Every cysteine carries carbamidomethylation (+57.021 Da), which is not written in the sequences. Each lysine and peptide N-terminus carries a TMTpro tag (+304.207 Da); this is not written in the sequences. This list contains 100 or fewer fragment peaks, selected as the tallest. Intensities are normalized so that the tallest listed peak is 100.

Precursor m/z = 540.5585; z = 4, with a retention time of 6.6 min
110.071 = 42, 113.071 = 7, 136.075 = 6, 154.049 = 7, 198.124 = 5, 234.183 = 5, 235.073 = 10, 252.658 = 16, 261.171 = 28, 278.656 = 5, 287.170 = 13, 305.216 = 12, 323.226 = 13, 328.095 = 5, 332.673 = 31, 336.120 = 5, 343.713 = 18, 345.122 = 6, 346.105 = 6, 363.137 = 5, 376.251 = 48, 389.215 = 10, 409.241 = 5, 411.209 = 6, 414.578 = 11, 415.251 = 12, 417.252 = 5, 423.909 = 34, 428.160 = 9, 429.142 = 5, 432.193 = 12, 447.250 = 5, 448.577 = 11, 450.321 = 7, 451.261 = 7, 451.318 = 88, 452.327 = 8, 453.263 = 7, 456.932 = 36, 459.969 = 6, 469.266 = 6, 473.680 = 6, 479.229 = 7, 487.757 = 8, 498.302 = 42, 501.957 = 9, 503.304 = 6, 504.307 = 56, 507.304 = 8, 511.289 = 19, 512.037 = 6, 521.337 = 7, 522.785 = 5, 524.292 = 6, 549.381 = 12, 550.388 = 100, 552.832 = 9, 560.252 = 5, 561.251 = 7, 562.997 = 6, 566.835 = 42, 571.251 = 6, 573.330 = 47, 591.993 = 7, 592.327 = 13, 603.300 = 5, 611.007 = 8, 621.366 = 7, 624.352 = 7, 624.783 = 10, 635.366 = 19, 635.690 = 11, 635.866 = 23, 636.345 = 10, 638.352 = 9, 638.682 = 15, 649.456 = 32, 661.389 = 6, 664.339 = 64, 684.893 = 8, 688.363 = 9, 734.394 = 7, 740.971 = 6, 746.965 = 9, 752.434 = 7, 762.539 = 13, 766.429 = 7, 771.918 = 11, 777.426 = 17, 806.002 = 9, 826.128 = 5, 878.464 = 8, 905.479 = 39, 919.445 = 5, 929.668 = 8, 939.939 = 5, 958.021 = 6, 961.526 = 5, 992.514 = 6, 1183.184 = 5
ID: AQCIQ[+0.9840]SM[+15.9949]TRLVVK
Chance of being right: 50%
Other possibilities: AQCIQSM[+15.9949]TRLVVK as its M+1 isotope - 40%
The 1 Da shift has two readings: isotope or deamidation.
Source protein: Septin-4 (SEPTIN4, O43236); Observed mass: 2158.205 Da
Peak labels (best match): whole tag = 305.216, int. SM[+15.9949]T = 336.120, b1 = 376.251, y1 = 451.318, b2 = 504.307, y2 = 550.388, a3 = 636.345, y3 = 649.456, b3 = 664.339, y4 = 762.539, b4 = 777.426

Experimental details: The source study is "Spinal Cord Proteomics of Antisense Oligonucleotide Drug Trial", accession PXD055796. The origin of the sample is Homo sapiens. Sample details: run type: fraction series; material: spinal cord tissue; extract: high-pH reversed-phase peptide fraction; fraction: 24. The proteins had been digested by trypsin. Acquisition: HCD on Orbitrap Astral.